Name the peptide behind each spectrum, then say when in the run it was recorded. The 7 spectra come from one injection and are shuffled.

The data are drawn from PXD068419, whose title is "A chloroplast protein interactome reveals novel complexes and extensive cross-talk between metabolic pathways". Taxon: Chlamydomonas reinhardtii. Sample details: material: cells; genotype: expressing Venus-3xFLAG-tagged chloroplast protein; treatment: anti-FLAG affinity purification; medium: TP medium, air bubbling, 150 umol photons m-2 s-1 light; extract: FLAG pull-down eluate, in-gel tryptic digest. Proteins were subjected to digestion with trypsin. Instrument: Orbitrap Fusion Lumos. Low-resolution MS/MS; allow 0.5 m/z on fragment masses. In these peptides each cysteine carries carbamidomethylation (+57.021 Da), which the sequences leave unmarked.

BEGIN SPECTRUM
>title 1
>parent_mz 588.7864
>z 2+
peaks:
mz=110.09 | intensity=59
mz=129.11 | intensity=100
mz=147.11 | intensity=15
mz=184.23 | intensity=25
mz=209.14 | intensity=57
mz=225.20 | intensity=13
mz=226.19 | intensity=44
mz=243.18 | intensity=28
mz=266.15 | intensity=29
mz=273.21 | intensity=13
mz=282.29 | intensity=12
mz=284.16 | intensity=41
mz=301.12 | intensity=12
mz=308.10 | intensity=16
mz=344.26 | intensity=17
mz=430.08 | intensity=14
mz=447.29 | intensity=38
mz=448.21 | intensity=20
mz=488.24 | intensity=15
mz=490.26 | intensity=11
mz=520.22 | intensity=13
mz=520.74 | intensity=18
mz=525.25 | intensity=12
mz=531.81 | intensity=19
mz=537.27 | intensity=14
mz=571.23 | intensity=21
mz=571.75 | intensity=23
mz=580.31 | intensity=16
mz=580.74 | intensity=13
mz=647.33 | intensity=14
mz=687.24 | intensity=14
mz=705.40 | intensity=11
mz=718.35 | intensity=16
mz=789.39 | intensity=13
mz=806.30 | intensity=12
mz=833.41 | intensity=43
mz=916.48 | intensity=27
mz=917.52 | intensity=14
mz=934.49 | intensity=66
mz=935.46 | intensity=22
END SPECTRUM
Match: NKTDAAEYHK
Conf.: 99%
Could also be: none in contention
Labelled peaks: y(1)-H2O = 129.11 | y(8) = 934.49 | Imm-H = 110.09 | b(2)-NH3 = 226.19 | y(7) = 833.41 | y(2) = 284.16 | y(3) = 447.29 | y(2)-H2O = 266.15 | b(2) = 243.18 | y(8)-H2O = 916.48 | y(8) isotope = 935.46 | y(9)++ = 531.81 | b(3) = 344.26 | y(6) = 718.35 | y(1) = 147.11 | y(5) = 647.33 | y(8)-H2O isotope = 917.52 | b(2)-H2O = 225.20
Retention time: 20.1 min

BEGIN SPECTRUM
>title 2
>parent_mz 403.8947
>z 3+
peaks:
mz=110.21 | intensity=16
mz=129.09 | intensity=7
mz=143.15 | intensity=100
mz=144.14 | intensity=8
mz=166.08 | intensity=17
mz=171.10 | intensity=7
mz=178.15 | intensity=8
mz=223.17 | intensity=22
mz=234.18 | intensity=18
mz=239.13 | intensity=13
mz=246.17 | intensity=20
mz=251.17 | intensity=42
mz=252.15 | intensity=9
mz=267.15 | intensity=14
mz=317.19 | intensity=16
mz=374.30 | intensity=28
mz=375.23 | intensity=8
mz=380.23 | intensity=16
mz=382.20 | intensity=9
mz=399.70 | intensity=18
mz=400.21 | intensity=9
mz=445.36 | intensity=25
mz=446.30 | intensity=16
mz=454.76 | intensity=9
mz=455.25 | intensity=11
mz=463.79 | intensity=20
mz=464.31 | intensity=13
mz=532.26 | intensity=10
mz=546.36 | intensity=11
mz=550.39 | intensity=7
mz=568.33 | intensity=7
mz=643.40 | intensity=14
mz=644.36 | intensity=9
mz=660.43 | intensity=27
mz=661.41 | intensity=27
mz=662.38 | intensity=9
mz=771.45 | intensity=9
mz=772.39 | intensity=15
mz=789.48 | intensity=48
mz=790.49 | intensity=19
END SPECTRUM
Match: GILHENTAARK
Conf.: 99%
Could also be: none in contention
Labelled peaks: a(2) = 143.15 | y(7) = 789.48 | y(3) = 374.30 | y(6) = 660.43 | y(4) = 445.36 | y(4)++ = 223.17 | y(8)++ = 463.79 | y(7) isotope = 790.49 | Imm-H = 110.21 | y(7)-NH3 = 772.39 | y(6)-NH3 = 643.40 | y(5) = 546.36 | b(10)++ or b(5)-H2O = 532.26 | y(7)-H2O = 771.45 | y(3) isotope = 375.23 | b(5) = 550.39 | b(2) = 171.10 | y(1)-H2O = 129.09
Retention time: 21.4 min

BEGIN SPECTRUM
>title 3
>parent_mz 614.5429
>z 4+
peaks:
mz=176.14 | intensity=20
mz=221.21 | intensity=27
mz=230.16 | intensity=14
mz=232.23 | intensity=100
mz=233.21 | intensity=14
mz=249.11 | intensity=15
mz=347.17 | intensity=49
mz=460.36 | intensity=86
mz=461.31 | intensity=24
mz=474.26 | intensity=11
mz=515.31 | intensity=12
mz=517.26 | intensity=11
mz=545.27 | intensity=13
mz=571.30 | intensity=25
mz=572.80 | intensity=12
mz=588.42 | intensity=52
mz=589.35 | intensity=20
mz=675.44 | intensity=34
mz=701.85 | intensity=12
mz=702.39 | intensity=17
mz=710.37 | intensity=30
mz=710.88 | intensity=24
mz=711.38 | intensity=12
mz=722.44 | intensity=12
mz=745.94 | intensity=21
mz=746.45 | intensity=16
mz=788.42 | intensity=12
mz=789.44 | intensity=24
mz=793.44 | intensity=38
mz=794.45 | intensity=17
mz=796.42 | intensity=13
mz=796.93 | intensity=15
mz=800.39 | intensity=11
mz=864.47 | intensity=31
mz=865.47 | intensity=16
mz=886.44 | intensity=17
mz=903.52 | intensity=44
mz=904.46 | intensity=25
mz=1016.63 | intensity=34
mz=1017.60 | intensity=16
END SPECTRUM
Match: FTTKEDAATACDKLNNSQIDGR
Conf.: 99%
Could also be: none in contention
Labelled peaks: y(2) = 232.23 | y(4) = 460.36 | y(5) = 588.42 | y(3) = 347.17 | y(8) = 903.52 | b(7) = 793.44 | y(6) = 675.44 | y(9) = 1016.63 | b(8) = 864.47 | y(12)++ = 710.37 | a(2) = 221.21 | y(8) isotope = 904.46 | y(7) = 789.44 | y(13)++ = 745.94 | y(8)-NH3 = 886.44 | b(7) isotope = 794.45 | y(9) isotope = 1017.60 | b(8) isotope = 865.47 | b(2) = 249.11 | y(14)++ = 796.42 | b(6) = 722.44 | y(12)+++ or b(9)-H2O++ = 474.26
Retention time: 23.8 min

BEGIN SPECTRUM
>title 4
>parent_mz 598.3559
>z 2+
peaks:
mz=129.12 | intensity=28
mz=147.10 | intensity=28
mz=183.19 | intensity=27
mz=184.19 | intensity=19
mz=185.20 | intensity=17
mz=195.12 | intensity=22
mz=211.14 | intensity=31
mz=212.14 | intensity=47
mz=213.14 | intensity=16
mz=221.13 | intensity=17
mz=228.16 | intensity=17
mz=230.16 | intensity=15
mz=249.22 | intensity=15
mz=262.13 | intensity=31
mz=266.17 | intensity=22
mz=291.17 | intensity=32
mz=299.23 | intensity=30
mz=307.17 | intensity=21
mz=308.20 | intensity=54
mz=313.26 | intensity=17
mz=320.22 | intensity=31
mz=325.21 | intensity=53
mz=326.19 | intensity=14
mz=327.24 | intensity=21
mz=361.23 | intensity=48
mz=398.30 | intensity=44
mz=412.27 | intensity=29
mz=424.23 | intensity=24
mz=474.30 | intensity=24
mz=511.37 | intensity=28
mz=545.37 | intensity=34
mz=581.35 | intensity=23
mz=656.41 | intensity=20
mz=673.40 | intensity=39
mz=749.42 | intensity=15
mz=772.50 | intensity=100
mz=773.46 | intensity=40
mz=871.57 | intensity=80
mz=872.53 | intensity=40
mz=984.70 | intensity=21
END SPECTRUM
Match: NPLVVQAIVDK
Conf.: 99%
Could also be: none in contention
Labelled peaks: y(7) = 772.50 | y(8) = 871.57 | b(3)-NH3 = 308.20 | b(3) = 325.21 | y(3) = 361.23 | b(2) = 212.14 | y(8) isotope = 872.53 | y(7) isotope = 773.46 | y(6) = 673.40 | y(5) = 545.37 | y(2) = 262.13 | y(1)-H2O = 129.12 | y(1) = 147.10 | y(4) = 474.30 | b(4) = 424.23 | b(2)-NH3 = 195.12 | y(9) = 984.70 | b(3)-H2O = 307.17 | y(6)-NH3 = 656.41
Retention time: 28.8 min

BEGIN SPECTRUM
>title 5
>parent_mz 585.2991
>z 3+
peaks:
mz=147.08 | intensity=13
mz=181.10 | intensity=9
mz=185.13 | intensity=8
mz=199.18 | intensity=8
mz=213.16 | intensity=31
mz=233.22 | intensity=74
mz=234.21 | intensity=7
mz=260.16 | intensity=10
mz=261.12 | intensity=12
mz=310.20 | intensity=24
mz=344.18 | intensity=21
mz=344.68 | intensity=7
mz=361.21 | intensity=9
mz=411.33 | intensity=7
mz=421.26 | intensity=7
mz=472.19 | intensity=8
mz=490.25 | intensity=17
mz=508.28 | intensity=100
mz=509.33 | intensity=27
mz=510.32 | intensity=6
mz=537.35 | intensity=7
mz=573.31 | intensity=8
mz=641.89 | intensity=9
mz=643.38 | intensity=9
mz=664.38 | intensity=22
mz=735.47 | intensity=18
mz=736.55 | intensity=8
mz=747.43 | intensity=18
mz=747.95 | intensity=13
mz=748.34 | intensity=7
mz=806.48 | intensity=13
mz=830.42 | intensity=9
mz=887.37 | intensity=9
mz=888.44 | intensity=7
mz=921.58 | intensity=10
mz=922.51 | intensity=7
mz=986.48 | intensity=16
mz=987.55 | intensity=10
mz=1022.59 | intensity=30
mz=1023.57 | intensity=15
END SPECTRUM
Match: LFPDMKTDAAGVPTYK
Conf.: 99%
Could also be: none in contention
Labelled peaks: y(4) = 508.28 | a(2) = 233.22 | y(10) = 1022.59 | y(4) isotope = 509.33 | y(2) = 310.20 | y(6) = 664.38 | y(14)++ = 747.43 | y(7) = 735.47 | y(4)-H2O = 490.25 | y(10) isotope = 1023.57 | y(1) = 147.08 | y(8) = 806.48 | b(2) = 261.12 | y(9) = 921.58 | y(7) isotope = 736.55 | y(3) = 411.33 | y(9) isotope = 922.51
Retention time: 27.8 min

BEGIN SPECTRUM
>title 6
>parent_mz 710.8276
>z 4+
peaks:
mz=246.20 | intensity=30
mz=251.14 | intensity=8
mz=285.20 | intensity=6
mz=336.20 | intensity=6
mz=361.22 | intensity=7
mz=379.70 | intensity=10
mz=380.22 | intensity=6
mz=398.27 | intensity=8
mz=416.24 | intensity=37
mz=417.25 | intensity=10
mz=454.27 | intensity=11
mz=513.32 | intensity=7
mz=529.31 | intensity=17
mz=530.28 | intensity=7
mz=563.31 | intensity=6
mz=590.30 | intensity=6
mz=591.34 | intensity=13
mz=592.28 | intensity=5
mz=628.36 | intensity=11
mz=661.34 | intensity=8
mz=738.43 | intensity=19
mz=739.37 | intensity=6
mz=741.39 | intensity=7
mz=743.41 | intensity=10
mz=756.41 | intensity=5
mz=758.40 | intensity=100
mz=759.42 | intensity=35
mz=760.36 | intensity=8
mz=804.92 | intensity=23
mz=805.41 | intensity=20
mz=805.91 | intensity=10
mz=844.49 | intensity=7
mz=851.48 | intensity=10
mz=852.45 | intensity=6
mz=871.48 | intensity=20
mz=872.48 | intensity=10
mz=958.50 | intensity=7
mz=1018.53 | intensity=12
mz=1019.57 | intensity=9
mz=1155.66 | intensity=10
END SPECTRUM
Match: MFHIVDTNCNPGLADHFIPANDDAR
Conf.: 99%
Could also be: none in contention
Labelled peaks: y(7) = 758.40 | b(3) = 416.24 | y(7) isotope = 759.42 | y(2) = 246.20 | y(15)++ = 804.92 | y(8) = 871.48 | y(20)+++ = 738.43 | b(4) = 529.31 | y(9) = 1018.53 | b(5) = 628.36 | b(6) = 743.41 | y(8) isotope = 872.48 | b(3) isotope = 417.25 | y(7)++ = 379.70 | y(10) = 1155.66 | y(9) isotope = 1019.57 | y(6) = 661.34 | a(2) = 251.14 | b(3)-H2O = 398.27 | b(7) = 844.49 | y(3) = 361.22 | b(8) = 958.50 | b(4) isotope = 530.28 | y(5) = 590.30 | y(14)++ = 756.41
Retention time: 29.4 min

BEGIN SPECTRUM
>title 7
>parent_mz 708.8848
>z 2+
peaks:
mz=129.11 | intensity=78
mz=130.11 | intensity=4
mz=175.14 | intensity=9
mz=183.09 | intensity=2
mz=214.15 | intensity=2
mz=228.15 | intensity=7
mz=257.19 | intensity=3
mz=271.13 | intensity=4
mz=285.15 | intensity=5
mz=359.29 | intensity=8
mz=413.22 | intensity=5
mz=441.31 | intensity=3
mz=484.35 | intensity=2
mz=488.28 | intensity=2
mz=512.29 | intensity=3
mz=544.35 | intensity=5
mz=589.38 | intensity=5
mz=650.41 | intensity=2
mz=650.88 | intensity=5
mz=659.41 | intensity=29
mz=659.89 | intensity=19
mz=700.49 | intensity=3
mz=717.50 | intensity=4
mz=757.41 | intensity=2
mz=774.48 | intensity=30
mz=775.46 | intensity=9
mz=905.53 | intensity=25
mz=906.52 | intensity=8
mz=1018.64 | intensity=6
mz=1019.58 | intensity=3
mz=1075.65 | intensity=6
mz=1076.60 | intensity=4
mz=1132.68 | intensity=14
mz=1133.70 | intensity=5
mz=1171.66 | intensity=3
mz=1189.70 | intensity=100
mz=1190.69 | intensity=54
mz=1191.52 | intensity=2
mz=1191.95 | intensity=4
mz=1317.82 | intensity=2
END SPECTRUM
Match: VKGGGLMGQTEAIR
Conf.: 99%
Could also be: none in contention
Labelled peaks: y(12) = 1189.70 | y(12) isotope = 1190.69 | y(7) = 774.48 | y(13)++ = 659.41 | y(8) = 905.53 | y(11) = 1132.68 | y(1) = 175.14 | y(7) isotope = 775.46 | y(8) isotope = 906.52 | y(3) = 359.29 | b(2) = 228.15 | y(9) = 1018.64 | y(10) = 1075.65 | y(11) isotope = 1133.70 | b(3) = 285.15 | y(5) = 589.38 | y(6) = 717.50 | y(10) isotope = 1076.60 | b(6) = 512.29 | a(3) = 257.19 | y(9) isotope = 1019.58 | y(12)-H2O = 1171.66 | y(4) = 488.28 | y(7)-NH3 = 757.41 | y(13)-H2O++ = 650.41 | a(6) = 484.35 | y(13) = 1317.82
Retention time: 24.2 min